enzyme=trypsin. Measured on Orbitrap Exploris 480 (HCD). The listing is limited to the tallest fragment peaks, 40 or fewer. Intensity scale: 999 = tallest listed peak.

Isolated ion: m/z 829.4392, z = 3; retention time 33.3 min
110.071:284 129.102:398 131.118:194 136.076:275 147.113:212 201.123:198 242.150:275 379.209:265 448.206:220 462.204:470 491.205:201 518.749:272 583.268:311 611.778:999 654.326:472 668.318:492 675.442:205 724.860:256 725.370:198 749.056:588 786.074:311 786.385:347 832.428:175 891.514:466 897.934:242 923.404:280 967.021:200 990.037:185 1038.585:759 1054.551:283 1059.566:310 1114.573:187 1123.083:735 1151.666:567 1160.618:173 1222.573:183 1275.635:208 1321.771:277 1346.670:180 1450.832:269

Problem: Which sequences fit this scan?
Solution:
* IQHEYDHIEGILFTDKLSSLK 0.99

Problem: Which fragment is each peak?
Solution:
110.071	H immonium
129.102	y1-H2O
136.076	Y immonium
147.113	y1
201.123	internal-LS
242.150	b2
379.209	b3
462.204	b7++
518.749	b8++
583.268	b9++
611.778	b10++
668.318	b11++
675.442	y6
724.860	b12++
749.056	y19+++
891.514	y8
923.404	b7
990.037	y17++
1038.585	y9
1054.551	y18++
1114.573	y19-NH3++
1123.083	y19++
1151.666	y10
1321.771	y12
1450.832	y13